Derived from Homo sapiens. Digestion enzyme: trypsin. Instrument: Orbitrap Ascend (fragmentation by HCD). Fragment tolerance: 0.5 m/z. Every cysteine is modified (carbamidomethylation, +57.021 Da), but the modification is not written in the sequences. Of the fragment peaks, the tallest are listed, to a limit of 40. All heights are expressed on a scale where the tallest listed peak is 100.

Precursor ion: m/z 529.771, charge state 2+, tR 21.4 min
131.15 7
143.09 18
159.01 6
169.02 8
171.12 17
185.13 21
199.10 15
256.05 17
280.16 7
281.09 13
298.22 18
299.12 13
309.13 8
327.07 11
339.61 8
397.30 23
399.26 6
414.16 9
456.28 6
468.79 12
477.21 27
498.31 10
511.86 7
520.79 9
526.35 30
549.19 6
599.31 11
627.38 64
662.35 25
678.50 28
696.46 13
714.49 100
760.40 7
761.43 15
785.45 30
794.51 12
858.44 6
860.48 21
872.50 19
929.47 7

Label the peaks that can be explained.
a2 (159.01), b2-H2O (169.02), y1 (185.13), b3-H2O (256.05), y2-H2O (280.16), y2 (298.22), b4-H2O (327.07), y3 (397.30), b5-H2O (414.16), y9-H2O++ (456.28), precursor-H2O++ (520.79), y4 (526.35), y5 (627.38), b7 (662.35), y6-H2O (696.46), y6 (714.49), b8 (761.43), y7 (785.45), y8 (872.50), y9 (929.47)

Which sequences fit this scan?
EGSASTEVLR[+10.0083]
Estimated confidence: almost certain, 99%

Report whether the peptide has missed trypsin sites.
None were missed.

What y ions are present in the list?
y1, y2, y3, y4, y5, y6, y7, y8 and y9.